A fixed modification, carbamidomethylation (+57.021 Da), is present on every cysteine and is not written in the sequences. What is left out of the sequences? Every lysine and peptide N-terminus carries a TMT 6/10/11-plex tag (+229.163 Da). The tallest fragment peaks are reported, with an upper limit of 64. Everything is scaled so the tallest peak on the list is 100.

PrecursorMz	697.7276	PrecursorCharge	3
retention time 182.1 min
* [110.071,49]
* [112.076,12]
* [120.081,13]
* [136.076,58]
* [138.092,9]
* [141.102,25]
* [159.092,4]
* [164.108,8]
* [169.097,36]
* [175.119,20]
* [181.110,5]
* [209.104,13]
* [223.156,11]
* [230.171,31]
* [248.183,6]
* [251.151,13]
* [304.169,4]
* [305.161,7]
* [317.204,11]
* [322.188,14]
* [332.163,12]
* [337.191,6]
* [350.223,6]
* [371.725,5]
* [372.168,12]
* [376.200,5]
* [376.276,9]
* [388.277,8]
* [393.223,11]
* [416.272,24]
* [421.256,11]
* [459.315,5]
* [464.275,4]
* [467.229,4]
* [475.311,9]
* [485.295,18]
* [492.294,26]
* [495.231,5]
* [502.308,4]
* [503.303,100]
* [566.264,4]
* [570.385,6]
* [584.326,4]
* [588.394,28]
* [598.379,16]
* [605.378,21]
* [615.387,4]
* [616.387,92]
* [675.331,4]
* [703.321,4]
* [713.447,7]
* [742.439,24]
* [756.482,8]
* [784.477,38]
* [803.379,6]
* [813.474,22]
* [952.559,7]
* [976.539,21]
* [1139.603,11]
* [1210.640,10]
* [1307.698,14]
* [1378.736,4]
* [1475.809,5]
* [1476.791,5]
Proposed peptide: SVSIPAPAYYAHLVAFR, 0.99
Molecular formula: C97[13C]4H152N23[15N]O24 | Monoisotopic mass: 2090.1516 Da | Matched intensity: 88% | Observed mass: 2090.161 Da | Stretches of unproven order: none
Identified fragments:
imm H 110.071
imm F 120.081
imm Y 136.076
PA-CO internal 141.102
PA internal 169.097
y1 175.119
AH-CO internal 181.110
AH internal 209.104
HL-CO internal 223.156
tag ion 230.171
HL internal 251.151
y2-NH3 305.161
b1 317.204
y2 322.188
PAY internal 332.163
PAPA internal 337.191
y6^2 371.725
YAH internal 372.168
y3-NH3 376.200
a2 388.277
y3 393.223
b2 416.272
AHLV internal 421.256
a3 475.311
b3-H2O 485.295
y4 492.294
b3 503.303
PAYYA internal 566.264
a4 588.394
b4-H2O 598.379
y5 605.378
b4 616.387
PAYYAH internal 703.321
b5 713.447
y6 742.439
a6 756.482
b6 784.477
y7 813.474
b8 952.559
y8 976.539
y9 1139.603
y10 1210.640
y11 1307.698
y12 1378.736

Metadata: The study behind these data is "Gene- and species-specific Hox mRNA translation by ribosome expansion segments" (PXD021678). organism=Mus musculus. Experimental condition: strain: C3H/10T1/2; material: cell lysate; extract: 4xS1m aptamer RNA pulldown, RNase A eluate. The enzyme used for digestion was trypsin. Acquired on LTQ Orbitrap Elite with HCD.